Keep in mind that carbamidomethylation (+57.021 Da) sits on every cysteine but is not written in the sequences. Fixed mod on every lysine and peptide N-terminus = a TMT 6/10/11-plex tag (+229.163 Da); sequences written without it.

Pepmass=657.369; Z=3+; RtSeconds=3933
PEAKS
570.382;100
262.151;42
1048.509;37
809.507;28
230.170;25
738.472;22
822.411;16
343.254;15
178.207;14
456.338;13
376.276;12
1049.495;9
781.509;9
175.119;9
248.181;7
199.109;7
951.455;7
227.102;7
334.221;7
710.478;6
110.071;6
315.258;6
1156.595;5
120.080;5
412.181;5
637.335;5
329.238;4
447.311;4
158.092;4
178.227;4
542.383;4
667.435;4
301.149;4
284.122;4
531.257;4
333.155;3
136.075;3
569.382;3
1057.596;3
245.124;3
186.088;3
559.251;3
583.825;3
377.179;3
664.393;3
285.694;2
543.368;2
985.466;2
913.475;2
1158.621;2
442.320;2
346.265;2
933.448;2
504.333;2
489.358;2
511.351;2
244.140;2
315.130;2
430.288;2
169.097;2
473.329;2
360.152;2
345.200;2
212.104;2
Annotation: 570.38 b3; 262.15 y2; 1048.51 y9; 809.51 b6; 230.17 tag ion; 738.47 b5; 822.41 y7; 343.25 b1; 456.34 b2; 781.51 a6; 175.12 y1; 199.11 int. PE-CO; 951.46 y8; 227.10 int. PE; 710.48 a5; 315.26 a1; 120.08 F immonium; 412.18 int. PEGQ; 637.34 y5; 158.09 y1-NH3; 542.38 a3; 667.44 b4; 284.12 int. PEG; 333.16 int. GQF; 245.12 y2-NH3; 186.09 int. GQ; 559.25 int. PEGQF; 377.18 y3; 933.45 y8-H2O; 244.14 y2-H2O; 315.13 int. EGQ; 169.10 int. PA; 360.15 y3-NH3; 212.10 int. NP
Matches:
1) ILNPAAIPEGQFIDSR (confident, 99%)
Formula: C86[13C]4H145N22[15N]O26 | Bond coverage: 13 of 15 | Order not shown by the fragments: G10-Q11, F12-I13

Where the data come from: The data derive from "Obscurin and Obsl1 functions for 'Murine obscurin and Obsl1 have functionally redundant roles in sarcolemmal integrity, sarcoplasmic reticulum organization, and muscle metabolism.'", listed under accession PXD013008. Sample from Mus musculus. Recorded for this sample: run type: fraction series; material: soleus muscle. Protein cleavage by trypsin. The instrument in this experiment was LTQ Orbitrap Elite; ions were fragmented by HCD.